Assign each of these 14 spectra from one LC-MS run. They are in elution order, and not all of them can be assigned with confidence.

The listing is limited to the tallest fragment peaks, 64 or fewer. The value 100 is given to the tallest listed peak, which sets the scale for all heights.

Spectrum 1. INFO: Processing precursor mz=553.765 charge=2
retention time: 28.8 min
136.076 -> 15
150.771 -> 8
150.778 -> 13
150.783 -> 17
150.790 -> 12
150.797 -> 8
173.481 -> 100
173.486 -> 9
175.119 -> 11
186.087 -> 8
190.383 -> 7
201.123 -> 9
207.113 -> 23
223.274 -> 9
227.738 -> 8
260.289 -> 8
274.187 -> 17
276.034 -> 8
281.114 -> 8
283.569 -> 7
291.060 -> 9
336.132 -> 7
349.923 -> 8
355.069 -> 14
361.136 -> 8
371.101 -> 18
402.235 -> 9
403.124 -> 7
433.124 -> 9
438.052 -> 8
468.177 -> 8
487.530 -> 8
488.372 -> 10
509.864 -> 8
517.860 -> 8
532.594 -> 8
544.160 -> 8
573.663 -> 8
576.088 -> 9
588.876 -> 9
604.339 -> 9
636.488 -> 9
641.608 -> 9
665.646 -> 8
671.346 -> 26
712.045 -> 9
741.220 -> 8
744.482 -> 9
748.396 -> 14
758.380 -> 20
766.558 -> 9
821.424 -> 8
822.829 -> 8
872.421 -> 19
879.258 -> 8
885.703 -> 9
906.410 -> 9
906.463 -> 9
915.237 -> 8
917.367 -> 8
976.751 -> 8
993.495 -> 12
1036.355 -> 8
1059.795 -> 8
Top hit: AYNSPNADVR
Probability correct: 90%
Modifications: none
Calculated monoisotopic mass: 1105.5152 Da
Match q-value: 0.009
Protein: Centrosomal protein of 104 kDa (CHLRE_10g431150v5, A0A2K3D9W0)
Annotation: y6 = 671.346; a2 = 207.113; y7 = 758.380; y8 = 872.421; y2 = 274.187; Y immonium = 136.076; y1 = 175.119

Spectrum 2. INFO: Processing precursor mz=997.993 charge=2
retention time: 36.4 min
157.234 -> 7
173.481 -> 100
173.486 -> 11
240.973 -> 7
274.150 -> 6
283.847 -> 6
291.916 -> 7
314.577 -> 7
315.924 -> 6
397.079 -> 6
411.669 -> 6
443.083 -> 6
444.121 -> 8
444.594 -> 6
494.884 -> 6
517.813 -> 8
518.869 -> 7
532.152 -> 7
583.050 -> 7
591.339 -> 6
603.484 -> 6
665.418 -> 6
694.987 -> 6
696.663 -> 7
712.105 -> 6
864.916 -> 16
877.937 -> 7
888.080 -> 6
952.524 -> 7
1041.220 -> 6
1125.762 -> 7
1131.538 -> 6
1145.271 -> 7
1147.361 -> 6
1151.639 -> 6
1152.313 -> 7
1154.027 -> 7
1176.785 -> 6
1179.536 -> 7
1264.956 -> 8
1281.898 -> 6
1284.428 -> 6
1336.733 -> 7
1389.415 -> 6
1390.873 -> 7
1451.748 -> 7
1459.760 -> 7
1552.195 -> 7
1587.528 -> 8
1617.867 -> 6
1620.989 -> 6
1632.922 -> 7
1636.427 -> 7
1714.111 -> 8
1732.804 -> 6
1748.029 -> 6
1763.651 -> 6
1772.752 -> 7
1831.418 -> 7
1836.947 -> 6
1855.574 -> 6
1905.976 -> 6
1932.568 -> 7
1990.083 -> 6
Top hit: no peptide assigned

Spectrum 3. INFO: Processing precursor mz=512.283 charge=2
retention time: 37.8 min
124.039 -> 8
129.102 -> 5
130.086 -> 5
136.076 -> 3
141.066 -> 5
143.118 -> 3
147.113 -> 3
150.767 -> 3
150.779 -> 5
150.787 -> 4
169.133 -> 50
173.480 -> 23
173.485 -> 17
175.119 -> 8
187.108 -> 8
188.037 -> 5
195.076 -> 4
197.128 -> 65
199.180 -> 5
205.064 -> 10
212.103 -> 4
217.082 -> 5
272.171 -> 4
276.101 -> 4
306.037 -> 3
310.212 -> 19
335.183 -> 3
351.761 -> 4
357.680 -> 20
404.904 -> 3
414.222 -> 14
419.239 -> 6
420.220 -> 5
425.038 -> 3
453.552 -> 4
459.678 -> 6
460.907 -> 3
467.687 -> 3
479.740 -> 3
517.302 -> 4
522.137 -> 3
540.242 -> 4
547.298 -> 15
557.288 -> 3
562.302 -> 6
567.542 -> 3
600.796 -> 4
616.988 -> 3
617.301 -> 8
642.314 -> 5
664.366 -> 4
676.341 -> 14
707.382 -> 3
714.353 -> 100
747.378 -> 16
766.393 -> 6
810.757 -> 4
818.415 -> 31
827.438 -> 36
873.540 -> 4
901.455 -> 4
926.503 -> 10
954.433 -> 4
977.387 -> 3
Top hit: unknown

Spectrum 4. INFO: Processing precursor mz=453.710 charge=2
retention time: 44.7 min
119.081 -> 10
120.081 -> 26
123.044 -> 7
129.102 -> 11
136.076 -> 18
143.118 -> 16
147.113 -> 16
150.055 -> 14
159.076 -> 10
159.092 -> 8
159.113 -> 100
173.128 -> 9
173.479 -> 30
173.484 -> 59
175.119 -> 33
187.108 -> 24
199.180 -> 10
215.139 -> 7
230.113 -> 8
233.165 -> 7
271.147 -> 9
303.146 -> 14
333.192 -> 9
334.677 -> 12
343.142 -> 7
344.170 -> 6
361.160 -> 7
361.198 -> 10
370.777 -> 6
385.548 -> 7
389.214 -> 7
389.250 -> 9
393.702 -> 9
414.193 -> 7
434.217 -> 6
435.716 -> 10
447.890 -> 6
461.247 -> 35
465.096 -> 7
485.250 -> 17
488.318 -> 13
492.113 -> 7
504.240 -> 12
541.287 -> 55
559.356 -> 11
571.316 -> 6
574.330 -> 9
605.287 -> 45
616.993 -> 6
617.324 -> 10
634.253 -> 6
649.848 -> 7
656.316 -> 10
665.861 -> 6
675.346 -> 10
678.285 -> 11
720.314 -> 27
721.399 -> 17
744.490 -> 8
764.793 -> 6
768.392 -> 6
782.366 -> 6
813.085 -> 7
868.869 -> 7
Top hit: SVDPM(+15.99)WR
Probability correct: 60%
Not ruled out: anything else - 40%
Annotation: a2 = 159.113; y4-CH4SO = 541.287; y4 = 605.287; y1 = 175.119; y5 = 720.314; b2 = 187.108; y4²⁺ = 303.146; y5-CH4SO = 656.316; y2 = 361.198; y4-CH4SO²⁺ = 271.147; W immonium = 159.092; y2-NH3 = 344.170

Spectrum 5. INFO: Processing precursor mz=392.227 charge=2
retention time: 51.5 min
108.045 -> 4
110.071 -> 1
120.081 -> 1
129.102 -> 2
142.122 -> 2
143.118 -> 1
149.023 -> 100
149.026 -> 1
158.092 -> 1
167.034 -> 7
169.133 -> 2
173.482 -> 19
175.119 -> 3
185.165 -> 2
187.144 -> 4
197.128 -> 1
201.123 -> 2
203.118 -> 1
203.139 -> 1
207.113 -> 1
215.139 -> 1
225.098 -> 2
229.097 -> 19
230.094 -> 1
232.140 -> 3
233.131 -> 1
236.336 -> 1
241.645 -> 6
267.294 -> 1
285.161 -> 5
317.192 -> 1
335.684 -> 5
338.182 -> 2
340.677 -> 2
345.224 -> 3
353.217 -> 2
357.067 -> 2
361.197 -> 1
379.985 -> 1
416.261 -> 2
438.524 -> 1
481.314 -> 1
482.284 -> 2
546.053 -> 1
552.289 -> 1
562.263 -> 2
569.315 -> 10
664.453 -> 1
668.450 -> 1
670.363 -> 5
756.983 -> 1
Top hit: LTHSGLR
Probability correct: 30%
Not ruled out: anything else - 70%
Annotation: y5 = 569.315; y6²⁺ = 335.684; y6 = 670.363; y5²⁺ = 285.161; a2 = 187.144; y3 = 345.224; y1 = 175.119; b2-H2O = 197.128; H immonium = 110.071; y5-NH3 = 552.289; y1-NH3 = 158.092; b2 = 215.139

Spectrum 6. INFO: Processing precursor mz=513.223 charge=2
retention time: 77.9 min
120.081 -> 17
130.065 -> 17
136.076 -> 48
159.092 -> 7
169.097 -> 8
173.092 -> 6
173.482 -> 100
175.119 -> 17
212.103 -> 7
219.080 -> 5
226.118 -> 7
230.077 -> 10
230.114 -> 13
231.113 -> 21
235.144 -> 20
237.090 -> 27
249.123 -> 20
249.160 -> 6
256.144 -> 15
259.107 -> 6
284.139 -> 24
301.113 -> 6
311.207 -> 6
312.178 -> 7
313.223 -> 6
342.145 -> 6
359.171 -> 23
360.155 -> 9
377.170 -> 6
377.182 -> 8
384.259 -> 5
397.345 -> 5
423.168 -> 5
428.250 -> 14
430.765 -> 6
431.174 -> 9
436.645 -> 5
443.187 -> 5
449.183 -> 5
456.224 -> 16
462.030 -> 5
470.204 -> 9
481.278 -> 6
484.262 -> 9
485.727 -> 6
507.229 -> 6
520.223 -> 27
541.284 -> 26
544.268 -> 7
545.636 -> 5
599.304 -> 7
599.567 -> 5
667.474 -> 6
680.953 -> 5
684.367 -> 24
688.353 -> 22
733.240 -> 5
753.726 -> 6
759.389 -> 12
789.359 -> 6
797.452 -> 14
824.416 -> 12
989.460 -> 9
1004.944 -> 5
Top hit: EFTQPWM(+15.99)A
Probability correct: 60%
Not ruled out: anything else - 40%
Annotation: y2 = 237.090; y4 = 520.223; y3-CH4SO = 359.171; a2 = 249.123; F immonium = 120.081; y4-CH4SO = 456.224; b3-H2O = 360.155; W immonium = 159.092; b2-H2O = 259.107; y2-CH4SO = 173.092; b6 = 789.359; y2-H2O = 219.080; y3 = 423.168
Likely interfering peptide: KLAANADLYVNDAFGTAHR, charge 4, m/z 512.51; its peaks: y1 = 175.119; y2 = 312.178; b3 = 313.223; b4 = 384.259; y4 = 484.262; y5 = 541.284; b7 = 684.367; y6 = 688.353; y7 = 759.389; b8 = 797.452

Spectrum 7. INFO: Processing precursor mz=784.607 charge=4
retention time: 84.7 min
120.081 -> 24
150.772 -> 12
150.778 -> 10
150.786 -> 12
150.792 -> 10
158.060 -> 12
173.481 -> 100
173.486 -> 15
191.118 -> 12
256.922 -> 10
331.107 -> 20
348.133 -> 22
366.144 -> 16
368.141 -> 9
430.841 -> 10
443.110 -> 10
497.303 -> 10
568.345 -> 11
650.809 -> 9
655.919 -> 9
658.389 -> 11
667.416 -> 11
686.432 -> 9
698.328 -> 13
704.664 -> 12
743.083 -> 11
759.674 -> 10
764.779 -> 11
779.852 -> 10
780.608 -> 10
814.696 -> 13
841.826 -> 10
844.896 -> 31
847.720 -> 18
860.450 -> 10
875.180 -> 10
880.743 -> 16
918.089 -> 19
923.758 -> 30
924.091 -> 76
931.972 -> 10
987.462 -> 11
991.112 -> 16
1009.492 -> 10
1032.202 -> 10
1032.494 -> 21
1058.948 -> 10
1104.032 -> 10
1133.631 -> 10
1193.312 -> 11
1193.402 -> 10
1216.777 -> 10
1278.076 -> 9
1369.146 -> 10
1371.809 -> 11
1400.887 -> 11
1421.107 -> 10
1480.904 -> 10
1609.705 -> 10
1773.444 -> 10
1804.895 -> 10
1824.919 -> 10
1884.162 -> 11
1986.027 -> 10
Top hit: none found

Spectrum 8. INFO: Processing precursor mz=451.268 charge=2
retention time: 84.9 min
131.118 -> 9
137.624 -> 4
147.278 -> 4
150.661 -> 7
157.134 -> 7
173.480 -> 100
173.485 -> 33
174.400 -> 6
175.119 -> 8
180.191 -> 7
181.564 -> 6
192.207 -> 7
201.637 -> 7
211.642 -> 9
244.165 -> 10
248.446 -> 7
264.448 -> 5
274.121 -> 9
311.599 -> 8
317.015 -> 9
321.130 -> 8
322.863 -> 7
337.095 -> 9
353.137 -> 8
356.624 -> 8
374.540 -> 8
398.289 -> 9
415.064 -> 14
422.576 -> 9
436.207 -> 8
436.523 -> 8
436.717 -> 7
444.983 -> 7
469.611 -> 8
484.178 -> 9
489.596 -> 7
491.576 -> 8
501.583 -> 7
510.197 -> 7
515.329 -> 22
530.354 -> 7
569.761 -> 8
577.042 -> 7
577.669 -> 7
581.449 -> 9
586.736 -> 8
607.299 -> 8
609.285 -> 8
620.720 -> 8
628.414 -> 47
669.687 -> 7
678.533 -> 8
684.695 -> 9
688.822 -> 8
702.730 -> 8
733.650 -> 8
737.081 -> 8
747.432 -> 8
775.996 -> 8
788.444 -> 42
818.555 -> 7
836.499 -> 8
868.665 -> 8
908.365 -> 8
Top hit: IC(+57.02)LNILR
Probability correct: 65%
Not ruled out: anything else - 35%
Annotation: y5 = 628.414; y6 = 788.444; y4 = 515.329; b2 = 274.121; y1 = 175.119

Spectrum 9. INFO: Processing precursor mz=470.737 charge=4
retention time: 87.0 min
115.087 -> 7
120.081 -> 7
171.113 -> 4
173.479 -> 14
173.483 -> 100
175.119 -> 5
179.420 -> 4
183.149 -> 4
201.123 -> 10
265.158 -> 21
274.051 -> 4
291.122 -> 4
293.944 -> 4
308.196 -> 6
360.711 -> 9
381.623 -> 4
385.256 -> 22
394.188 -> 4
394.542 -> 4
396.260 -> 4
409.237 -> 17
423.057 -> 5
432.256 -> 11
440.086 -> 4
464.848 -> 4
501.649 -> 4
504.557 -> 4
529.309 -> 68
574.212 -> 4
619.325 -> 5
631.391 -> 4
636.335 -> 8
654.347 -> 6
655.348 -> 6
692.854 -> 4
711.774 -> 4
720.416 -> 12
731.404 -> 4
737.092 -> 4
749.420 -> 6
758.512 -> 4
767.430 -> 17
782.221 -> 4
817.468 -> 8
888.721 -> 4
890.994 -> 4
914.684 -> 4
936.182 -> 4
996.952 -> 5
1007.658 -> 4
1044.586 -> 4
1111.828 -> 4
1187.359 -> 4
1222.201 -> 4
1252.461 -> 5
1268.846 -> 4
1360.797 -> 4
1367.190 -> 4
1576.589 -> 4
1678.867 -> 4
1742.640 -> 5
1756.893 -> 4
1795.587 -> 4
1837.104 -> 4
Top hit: not identified

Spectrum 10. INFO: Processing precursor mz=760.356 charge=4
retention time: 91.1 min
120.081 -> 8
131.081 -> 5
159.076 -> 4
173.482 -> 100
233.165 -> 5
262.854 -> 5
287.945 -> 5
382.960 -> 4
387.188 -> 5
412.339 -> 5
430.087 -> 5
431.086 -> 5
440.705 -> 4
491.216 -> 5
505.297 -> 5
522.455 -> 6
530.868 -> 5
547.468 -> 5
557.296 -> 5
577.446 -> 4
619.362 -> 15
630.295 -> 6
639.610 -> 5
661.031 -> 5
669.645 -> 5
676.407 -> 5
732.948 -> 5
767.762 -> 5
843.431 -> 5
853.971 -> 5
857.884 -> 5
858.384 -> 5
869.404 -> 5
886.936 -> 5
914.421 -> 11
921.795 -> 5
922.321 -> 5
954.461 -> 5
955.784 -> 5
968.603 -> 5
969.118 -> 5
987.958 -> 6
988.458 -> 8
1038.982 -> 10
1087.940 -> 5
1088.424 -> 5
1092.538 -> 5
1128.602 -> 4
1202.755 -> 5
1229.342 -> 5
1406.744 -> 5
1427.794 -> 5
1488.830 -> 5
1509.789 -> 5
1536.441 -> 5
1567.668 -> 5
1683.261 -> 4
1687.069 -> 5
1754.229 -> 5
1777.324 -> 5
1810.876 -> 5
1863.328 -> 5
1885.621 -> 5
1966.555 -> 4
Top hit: not identified

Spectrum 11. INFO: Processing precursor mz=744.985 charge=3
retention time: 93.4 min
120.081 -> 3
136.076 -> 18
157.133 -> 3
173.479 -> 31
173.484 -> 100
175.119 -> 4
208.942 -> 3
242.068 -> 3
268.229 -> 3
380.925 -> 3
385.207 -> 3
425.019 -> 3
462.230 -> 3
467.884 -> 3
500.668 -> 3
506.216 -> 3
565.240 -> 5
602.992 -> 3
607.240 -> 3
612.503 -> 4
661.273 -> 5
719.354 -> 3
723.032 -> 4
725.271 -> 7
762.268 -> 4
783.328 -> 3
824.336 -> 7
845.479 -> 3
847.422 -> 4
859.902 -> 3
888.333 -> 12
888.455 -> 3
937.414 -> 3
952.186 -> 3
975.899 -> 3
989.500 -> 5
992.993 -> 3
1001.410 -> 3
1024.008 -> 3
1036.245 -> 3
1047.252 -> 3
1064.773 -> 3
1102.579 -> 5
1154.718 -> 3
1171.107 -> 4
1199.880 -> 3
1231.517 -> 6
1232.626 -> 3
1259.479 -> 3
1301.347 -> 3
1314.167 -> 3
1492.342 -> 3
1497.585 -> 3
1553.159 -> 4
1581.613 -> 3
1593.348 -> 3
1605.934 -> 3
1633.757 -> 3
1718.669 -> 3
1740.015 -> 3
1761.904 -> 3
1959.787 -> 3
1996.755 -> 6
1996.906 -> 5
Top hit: no reliable match

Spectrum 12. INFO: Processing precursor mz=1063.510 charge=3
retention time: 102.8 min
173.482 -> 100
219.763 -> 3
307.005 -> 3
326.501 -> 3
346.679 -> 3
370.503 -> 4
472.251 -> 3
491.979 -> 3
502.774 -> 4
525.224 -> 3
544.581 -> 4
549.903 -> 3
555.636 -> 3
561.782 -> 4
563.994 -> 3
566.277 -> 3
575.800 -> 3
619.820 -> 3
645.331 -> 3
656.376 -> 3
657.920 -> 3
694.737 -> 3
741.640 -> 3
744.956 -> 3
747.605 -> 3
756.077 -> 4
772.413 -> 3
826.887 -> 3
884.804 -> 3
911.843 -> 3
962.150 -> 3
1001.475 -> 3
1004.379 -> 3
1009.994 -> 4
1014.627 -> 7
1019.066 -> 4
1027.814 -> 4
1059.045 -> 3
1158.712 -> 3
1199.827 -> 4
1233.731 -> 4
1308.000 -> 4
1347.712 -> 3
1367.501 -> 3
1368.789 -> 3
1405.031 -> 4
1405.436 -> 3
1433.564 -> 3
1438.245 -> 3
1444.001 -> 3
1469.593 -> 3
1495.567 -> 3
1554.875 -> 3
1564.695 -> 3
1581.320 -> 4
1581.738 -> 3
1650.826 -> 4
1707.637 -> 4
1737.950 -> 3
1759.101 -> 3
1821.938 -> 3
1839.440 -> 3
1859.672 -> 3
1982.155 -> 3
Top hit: unassigned

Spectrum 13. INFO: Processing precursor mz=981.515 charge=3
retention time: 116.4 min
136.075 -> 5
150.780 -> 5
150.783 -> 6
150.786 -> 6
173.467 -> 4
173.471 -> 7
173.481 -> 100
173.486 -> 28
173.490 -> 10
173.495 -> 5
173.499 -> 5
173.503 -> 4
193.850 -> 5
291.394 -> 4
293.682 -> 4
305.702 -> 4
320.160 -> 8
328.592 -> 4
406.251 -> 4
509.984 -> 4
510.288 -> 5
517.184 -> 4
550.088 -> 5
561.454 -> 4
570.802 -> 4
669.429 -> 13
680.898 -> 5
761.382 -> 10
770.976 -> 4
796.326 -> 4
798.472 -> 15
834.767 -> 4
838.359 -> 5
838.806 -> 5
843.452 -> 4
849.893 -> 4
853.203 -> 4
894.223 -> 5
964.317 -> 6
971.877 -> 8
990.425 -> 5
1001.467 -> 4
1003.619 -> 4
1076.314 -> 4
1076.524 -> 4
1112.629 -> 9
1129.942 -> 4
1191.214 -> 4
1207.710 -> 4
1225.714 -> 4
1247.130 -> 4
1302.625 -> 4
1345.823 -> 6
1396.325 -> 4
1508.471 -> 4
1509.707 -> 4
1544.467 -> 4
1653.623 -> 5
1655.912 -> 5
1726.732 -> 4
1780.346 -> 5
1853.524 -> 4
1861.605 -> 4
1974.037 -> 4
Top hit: unassigned
A peptide near this m/z would explain some peaks: VGYLAQEPELNDGETVLSNIEPALAAVK, charge 3, m/z 980.85; its peaks: b3 = 320.160; y7 = 669.429; b7 = 761.382; y8 = 798.472; y11 = 1112.629; y12 = 1225.714

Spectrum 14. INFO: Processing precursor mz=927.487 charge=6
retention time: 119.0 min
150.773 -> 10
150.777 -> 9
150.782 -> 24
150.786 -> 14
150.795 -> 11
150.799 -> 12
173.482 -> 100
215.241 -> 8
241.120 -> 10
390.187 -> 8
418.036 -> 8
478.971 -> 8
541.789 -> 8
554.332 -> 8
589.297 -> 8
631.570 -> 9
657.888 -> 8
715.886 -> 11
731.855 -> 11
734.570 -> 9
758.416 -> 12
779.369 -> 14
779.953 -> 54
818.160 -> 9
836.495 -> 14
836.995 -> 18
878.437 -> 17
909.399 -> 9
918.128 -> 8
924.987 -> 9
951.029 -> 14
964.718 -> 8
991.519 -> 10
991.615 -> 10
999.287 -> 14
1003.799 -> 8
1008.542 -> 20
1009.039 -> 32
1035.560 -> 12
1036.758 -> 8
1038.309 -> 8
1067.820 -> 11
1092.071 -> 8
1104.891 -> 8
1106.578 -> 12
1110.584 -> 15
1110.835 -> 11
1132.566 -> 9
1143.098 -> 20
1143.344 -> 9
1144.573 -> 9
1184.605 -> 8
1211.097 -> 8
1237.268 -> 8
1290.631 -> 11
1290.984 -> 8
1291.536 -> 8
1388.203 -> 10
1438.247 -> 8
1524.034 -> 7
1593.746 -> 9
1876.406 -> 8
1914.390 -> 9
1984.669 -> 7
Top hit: unassigned

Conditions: The biological source of the sample is Chlamydomonas reinhardtii. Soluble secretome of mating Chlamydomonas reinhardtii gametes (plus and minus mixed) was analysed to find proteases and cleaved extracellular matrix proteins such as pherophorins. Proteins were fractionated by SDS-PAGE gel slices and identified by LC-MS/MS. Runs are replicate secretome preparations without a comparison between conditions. Recorded for this sample: material: soluble secretome of mating gametes; extract: SDS-PAGE gel slice, tryptic digest. Protease for the digest: trypsin. Fragmentation was carried out by HCD, with Orbitrap Fusion as the instrument.